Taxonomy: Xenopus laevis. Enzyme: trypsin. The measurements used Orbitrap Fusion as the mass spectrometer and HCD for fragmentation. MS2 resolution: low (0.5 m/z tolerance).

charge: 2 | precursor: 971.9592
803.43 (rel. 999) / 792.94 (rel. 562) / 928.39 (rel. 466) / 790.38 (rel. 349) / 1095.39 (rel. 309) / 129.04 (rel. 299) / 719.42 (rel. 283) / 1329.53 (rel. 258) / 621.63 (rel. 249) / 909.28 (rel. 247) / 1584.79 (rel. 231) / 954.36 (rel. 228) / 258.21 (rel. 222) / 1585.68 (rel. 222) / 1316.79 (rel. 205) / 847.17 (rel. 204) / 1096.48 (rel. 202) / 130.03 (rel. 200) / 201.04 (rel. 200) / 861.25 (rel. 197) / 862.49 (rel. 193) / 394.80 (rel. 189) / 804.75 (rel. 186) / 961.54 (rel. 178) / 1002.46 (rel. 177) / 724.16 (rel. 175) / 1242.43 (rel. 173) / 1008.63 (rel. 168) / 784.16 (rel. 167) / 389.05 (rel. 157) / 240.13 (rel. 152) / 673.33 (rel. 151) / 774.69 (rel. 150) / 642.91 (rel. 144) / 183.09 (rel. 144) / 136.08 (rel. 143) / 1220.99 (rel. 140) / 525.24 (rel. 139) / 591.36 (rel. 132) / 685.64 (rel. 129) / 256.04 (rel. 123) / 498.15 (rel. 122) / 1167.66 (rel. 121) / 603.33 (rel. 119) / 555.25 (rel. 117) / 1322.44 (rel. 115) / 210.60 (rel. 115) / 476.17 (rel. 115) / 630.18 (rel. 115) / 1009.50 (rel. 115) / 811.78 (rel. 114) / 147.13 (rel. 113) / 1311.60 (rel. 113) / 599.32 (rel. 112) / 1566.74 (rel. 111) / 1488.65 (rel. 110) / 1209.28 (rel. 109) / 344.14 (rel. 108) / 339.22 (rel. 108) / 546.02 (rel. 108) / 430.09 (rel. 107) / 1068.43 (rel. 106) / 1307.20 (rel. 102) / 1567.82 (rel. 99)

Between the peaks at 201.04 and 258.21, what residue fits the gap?
Gap: 57.17 | Match: glycine (G) | Residue mass: 57.02

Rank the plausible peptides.
VTGTPSASFSFAAGADNSQK (0.99)

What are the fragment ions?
{"129.04": "y1-H2O+", "147.13": "y1+", "183.09": "b2-H2O+", "201.04": "b2+", "240.13": "b3-H2O+", "258.21": "b3+", "344.14": "y3-H2O+", "476.17": "y4+", "525.24": "b6-H2O+", "591.36": "y5+", "673.33": "a8+", "719.42": "y7+", "790.38": "y8+", "792.94": "y16++", "861.25": "y9+", "1008.63": "y10+", "1009.50": "y10+ iso1", "1095.39": "y11+", "1096.48": "y11+ iso1", "1242.43": "y12+", "1311.60": "y13-H2O+", "1329.53": "y13+", "1566.74": "y16-H2O+", "1567.82": "y16-H2O+ iso1", "1584.79": "y16+", "1585.68": "y16+ iso1"}